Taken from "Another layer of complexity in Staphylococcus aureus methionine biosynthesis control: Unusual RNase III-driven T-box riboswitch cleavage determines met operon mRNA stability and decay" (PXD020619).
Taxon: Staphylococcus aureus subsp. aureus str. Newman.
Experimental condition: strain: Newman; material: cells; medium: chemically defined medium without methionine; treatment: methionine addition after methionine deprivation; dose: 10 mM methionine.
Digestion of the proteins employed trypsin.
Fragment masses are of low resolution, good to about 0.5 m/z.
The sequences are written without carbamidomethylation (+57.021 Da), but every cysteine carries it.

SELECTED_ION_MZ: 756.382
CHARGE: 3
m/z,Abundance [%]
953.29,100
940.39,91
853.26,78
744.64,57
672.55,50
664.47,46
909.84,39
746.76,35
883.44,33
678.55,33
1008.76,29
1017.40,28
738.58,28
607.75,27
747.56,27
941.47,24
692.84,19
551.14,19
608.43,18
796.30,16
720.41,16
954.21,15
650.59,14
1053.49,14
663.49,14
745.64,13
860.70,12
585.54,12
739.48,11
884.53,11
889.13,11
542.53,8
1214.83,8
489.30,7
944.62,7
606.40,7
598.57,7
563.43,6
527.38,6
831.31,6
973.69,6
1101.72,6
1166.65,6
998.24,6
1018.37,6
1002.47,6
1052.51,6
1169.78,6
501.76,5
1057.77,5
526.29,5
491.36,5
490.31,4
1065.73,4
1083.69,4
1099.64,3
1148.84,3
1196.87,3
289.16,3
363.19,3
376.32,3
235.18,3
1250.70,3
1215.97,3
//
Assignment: EIKDNPAAYVLLGYNDTTNR
Conf.: fairly confident
Other possibilities: -
Mods: none; Molecular formula: C99H155N27O34; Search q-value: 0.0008; From protein: Pyridoxamine 5'-phosphate oxidase N-terminal domain-containing protein (NWMN_2282, A0A0H3KET0); Residues: 57-76; Species: Staphylococcus aureus
Fragment assignments: 289.16 [y2]; 491.36 [y4]; 501.76 [b9++]; 527.38 [y9++]; 542.53 [b10-H2O++]; 551.14 [b10++]; 606.40 [y5]; 607.75 [b11++]; 664.47 [b12++]; 692.84 [b13++]; 720.41 [y6]; 883.44 [y7]; 884.53 [y7 M+1]; 889.13 [b16++]; 940.39 [y8]; 941.47 [y8 M+1]; 1002.47 [b9]; 1053.49 [y9]; 1101.72 [b10]; 1166.65 [y10]; 1214.83 [b11]; 1215.97 [b11 M+1]